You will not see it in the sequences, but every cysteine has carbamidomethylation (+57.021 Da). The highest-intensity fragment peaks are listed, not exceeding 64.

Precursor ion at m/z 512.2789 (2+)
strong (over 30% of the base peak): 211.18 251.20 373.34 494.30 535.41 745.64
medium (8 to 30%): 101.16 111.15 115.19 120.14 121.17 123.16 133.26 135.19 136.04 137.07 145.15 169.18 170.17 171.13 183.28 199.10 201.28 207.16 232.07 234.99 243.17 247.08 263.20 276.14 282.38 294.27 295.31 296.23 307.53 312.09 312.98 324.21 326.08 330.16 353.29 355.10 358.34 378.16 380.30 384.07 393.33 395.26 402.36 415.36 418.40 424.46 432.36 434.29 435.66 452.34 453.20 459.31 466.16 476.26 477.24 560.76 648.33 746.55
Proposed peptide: DYPLAAVFK
Match confidence: 95%
Other possibilities: none close
Formula: C50H74N10O13; Monoisotopic mass: 1022.5437 Da; Intensity explained: 26%; Backbone bonds with an ion: 4 of 8; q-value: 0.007; From protein: Colicin D immunity protein domain-containing protein (DR_1832, Q9RTD3); Species: Deinococcus radiodurans
Fragment assignments: 294.27: y2+; 393.33: y3+; 535.41: y5+; 745.64: y7+; 373.34: y7++; 251.20: a2+; 120.14: imm. F; 746.55: y7+ isotope

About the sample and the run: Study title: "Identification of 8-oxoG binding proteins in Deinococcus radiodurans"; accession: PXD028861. The sample material stems from Deinococcus radiodurans R1 = ATCC 13939 = DSM 20539. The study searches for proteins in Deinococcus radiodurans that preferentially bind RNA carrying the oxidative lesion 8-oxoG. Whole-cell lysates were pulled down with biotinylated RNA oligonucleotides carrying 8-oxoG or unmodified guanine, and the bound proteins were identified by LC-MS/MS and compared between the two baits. Protease: trypsin. Peptides were fragmented with HCD. Expect fragment mass errors of up to 0.5 m/z.